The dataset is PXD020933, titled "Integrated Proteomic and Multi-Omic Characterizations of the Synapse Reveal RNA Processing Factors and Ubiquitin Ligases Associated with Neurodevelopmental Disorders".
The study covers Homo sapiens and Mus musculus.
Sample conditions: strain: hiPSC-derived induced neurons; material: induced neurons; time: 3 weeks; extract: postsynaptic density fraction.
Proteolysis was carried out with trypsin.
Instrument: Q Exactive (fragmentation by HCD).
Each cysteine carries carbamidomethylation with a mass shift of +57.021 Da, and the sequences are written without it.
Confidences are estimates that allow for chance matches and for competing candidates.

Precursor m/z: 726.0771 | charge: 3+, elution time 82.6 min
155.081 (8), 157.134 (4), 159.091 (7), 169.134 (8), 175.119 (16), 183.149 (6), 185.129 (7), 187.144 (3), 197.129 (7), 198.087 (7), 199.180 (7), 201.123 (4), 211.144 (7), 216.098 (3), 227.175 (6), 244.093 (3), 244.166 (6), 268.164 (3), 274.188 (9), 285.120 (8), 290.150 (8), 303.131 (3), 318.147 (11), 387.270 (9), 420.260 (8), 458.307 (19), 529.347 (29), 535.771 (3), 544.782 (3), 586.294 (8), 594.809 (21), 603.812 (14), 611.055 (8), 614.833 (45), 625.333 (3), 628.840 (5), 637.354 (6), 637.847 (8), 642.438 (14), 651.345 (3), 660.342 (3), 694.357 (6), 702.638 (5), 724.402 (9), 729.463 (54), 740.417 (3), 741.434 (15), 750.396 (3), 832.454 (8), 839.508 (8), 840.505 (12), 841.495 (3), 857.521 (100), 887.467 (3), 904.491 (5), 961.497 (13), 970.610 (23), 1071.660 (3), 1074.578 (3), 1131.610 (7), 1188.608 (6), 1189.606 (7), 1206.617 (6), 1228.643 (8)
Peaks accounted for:
| m/z | ion |
|---|---|
| 175.119 | y1 +R |
| 274.188 | y2 +V |
| 387.270 | y3 +I |
| 458.307 | y4 +A |
| 529.347 | y5 +A |
| 642.438 | y6 +L |
| 729.463 | y7 +S |
| 857.521 | y8 +Q |
| 970.610 | y9 +I |
| 1071.660 | y10 +T |
| 155.081 | b1 +[+26.0157]-Q |
| 318.147 | b2 +Y |
| 741.434 | b6 |
| 904.491 | b7 +Y |
| 1206.617 | b10 +SNT |
| 603.812 | b10^2+ |
| 660.342 | b11^2+ +I |
| 839.508 | y8-18 |
| 840.505 | y8-17 |
| 420.260 | y8-18^2+ |
| 625.333 | b5-17 |
| 724.402 | b6-17 |
| 887.467 | b7-17 |
| 544.782 | b9-17^2+ |
| 1188.608 | b10-18 |
| 1189.606 | b10-17 |
| 594.809 | b10-18^2+ |
| 651.345 | b11-18^2+ |
| 290.150 | a2 |
| 157.134 | int. LA-28 |
| 169.134 | int. PV-28 |
| 185.129 | int. LA |
| 197.129 | int. PV |
| 198.087 | int. NT-18 |
| 201.123 | int. SL |
| 216.098 | int. NT |
| 285.120 | int. SNT-18 |
| 303.131 | int. SNT |
First choice: [+26.0157]-QYKPVVYSNTIQSLAAIVR, fairly confident, 85%
Modified residues: an acetaldehyde adduct on the N-terminus | Mass error: +2.0 ppm | Share of listed intensity explained: 72% | Bond coverage: 14 of 18